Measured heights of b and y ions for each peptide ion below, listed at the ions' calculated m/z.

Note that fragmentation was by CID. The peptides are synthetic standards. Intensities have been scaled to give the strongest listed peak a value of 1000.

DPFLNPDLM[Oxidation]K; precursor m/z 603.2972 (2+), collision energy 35
'213.087' '27' [b2]
'294.148' '29' [y2]
'310.160' '3' [y5++]
'360.155' '427' [b3]
'367.181' '10' [y6++]
'407.232' '78' [y3]
'423.723' '5' [y7++]
'473.239' '414' [b4]
'497.257' '164' [y8++]
'522.259' '26' [y4]
'545.784' '126' [y9++]
'587.282' '388' [b5]
'619.312' '615' [y5]
'684.335' '9' [b6]
'733.355' '1000' [y6]
'799.362' '53' [b7]
'846.439' '289' [y7]
'912.446' '30' [b8]
'993.507' '94' [y8]
'1059.482' '37' [b9]

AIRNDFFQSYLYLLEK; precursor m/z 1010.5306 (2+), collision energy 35
'341.230' '48' [b3]
'389.239' '207' [y3]
'455.272' '35' [b4]
'496.751' '19' [b8++]
'502.324' '260' [y4]
'540.267' '35' [b9++]
'570.299' '575' [b5]
'621.799' '143' [b10++]
'652.350' '47' [y10++]
'665.387' '407' [y5]
'678.341' '208' [b11++]
'717.368' '190' [b6]
'759.872' '332' [b12++]
'778.471' '199' [y6]
'783.398' '15' [y12++]
'816.414' '182' [b13++]
'840.419' '6' [y13++]
'864.436' '310' [b7]
'872.956' '71' [b14++]
'918.470' '151' [y14++]
'937.478' '114' [b15++]
'941.534' '129' [y7]
'975.012' '102' [y15++]
'992.495' '1000' [b8]
'1028.566' '196' [y8]
'1079.527' '214' [b9]
'1156.625' '134' [y9]
'1242.590' '483' [b10]
'1303.693' '152' [y10]
'1355.674' '955' [b11]
'1450.762' '597' [y11]
'1518.738' '805' [b12]
'1565.789' '50' [y12]
'1631.822' '724' [b13]
'1679.832' '106' [y13]
'1744.906' '607' [b14]
'1835.933' '1' [y14]
'1873.948' '438' [b15]

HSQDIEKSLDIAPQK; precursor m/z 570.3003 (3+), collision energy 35
'177.082' '5' [b3++]
'222.134' '16' [y4++]
'225.098' '119' [b2]
'234.596' '13' [b4++]
'275.171' '24' [y2]
'336.190' '21' [y6++]
'353.157' '41' [b3]
'372.224' '490' [y3]
'392.732' '12' [y7++]
'419.706' '33' [b7++]
'436.248' '109' [y8++]
'443.261' '277' [y4]
'463.222' '143' [b8++]
'468.184' '433' [b4]
'500.295' '331' [y9++]
'519.764' '192' [b9++]
'556.345' '601' [y5]
'564.817' '1000' [y10++]
'577.278' '198' [b10++]
'581.268' '238' [b5]
'621.359' '545' [y11++]
'633.820' '138' [b11++]
'669.338' '360' [b12++]
'671.372' '631' [y6]
'678.872' '45' [y12++]
'710.310' '713' [b6]
'717.865' '35' [b13++]
'742.901' '251' [y13++]
'781.894' '333' [b14++]
'784.456' '322' [y7]
'786.417' '721' [y14++]
'838.405' '278' [b7]
'871.488' '561' [y8]
'925.437' '13' [b8]
'999.583' '45' [y9]
'1038.521' '14' [b9]
'1128.626' '20' [y10]
'1153.548' '13' [b10]
'1266.632' '11' [b11]
'1337.670' '32' [b12]

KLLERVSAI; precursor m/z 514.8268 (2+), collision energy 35
'203.139' '28' [y2]
'242.186' '57' [b2]
'273.174' '1' [y5++]
'290.171' '13' [y3]
'320.711' '8' [b5++]
'355.270' '33' [b3]
'370.245' '22' [b6++]
'389.239' '10' [y4]
'394.237' '6' [y7++]
'413.761' '116' [b7++]
'449.279' '282' [b8++]
'484.313' '31' [b4]
'545.341' '117' [y5]
'640.414' '43' [b5]
'674.383' '259' [y6]
'739.482' '64' [b6]
'787.467' '1000' [y7]
'826.515' '32' [b7]
'897.552' '43' [b8]
'900.551' '765' [y8]

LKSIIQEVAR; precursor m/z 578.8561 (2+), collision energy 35
'175.119' '15' [y1]
'242.186' '166' [b2]
'246.156' '34' [y2]
'278.197' '2' [b5++]
'301.666' '1' [y5++]
'329.218' '51' [b3]
'342.226' '4' [b6++]
'345.224' '37' [y3]
'358.208' '16' [y6++]
'442.302' '48' [b4]
'456.282' '8' [b8++]
'458.267' '11' [y8++]
'474.267' '69' [y4]
'491.800' '6' [b9++]
'522.314' '177' [y9++]
'555.386' '87' [b5]
'602.326' '170' [y5]
'683.445' '37' [b6]
'715.410' '281' [y6]
'812.488' '29' [b7]
'828.494' '173' [y7]
'911.556' '34' [b8]
'915.526' '1000' [y8]
'982.593' '30' [b9]
'1043.621' '3' [y9]